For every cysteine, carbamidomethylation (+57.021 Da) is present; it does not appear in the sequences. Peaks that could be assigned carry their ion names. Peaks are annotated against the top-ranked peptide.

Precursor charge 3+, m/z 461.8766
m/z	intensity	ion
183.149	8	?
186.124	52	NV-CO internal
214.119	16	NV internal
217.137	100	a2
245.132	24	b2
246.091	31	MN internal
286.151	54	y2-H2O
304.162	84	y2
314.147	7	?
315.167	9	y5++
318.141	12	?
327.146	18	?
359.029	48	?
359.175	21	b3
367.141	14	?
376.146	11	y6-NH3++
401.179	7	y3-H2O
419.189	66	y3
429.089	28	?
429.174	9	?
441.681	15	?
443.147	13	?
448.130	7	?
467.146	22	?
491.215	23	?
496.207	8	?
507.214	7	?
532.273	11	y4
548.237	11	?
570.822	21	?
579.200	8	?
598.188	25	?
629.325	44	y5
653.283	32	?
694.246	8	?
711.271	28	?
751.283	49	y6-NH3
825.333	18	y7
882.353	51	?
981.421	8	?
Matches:
- IMNVTGDPIDER and an aluminium ion in place of three protons (+23.958 Da), position not fixed by the fragments, 90%
From protein: ATP synthase subunit beta (CTHT_0006240, G0RYC9) | Protein positions: 137-148 | Protein's organism: Chaetomium thermophilum

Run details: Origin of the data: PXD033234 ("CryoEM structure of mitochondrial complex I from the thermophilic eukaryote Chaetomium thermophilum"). Species sampled: Thermochaetoides thermophila. Sample details: material: purified mitochondrial complex I. Proteolysis was carried out with trypsin. The instrument was Orbitrap Fusion Lumos, and the fragmentation method was HCD.